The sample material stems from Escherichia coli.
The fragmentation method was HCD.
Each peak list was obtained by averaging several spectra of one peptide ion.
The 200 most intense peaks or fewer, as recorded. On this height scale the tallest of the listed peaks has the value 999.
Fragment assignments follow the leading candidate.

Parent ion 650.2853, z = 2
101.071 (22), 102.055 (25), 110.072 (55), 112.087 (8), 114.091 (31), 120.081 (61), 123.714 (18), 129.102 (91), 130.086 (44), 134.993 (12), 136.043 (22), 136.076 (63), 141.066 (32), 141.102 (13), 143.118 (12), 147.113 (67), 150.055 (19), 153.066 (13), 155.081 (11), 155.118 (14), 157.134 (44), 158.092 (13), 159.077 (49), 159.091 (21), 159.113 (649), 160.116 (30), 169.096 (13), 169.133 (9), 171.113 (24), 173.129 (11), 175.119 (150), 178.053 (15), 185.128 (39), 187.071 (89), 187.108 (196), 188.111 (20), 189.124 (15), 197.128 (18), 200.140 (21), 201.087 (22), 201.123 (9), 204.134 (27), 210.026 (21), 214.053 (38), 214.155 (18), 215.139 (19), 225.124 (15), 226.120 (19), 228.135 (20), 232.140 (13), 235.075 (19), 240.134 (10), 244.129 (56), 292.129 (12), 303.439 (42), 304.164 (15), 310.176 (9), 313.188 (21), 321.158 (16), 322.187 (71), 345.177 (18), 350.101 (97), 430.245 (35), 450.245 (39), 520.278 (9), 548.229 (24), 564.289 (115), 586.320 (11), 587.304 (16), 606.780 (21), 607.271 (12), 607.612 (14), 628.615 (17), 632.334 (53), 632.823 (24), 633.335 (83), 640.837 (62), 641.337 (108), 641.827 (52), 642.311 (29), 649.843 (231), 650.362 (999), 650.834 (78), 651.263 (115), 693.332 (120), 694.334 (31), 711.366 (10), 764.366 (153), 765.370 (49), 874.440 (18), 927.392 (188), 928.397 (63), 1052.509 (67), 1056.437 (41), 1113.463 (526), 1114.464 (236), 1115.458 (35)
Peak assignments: 175.12 is y1 +R, 322.19 is y2 +F, 450.25 is y3 +Q, 564.29 is y4 +N, 693.33 is y5 +E, 764.37 is y6 +A, 927.39 is y7 +M(diox), 1056.44 is y8 +E, 1113.46 is y9 +G, 187.11 is b2 +SV, 244.13 is b3 +G, 158.09 is y1-NH3, 548.23 is y9-H2O++, 169.10 is b2-H2O, 226.12 is b3-H2O, 159.11 is a2, 159.08 is internal GE-CO, 187.07 is internal GE, 201.09 is internal AE, 235.08 is internal M(diox)A, 350.10 is internal GEM(diox), 101.07 is imm Q, 102.06 is imm E, 112.09 is imm R-NH3, 120.08 is imm F, 160.12 is a2 M+1, 188.11 is b2 M+1, 694.33 is y5 M+1, 765.37 is y6 M+1, 928.40 is y7 M+1, 1114.46 is y9 M+1, 1115.46 is y9 M+2
Matches:
1. SVGEM(diox)AENQFR | 99%
Formula: C52H82N16O21S | Monoisotopic mass: 1298.5561 Da | Matched intensity: 51% | Backbone bonds with an ion: 9 of 10 | Protein: DNA-directed RNA polymerase subunit beta (rpoB, P0A8V2) | Protein's organism: Escherichia coli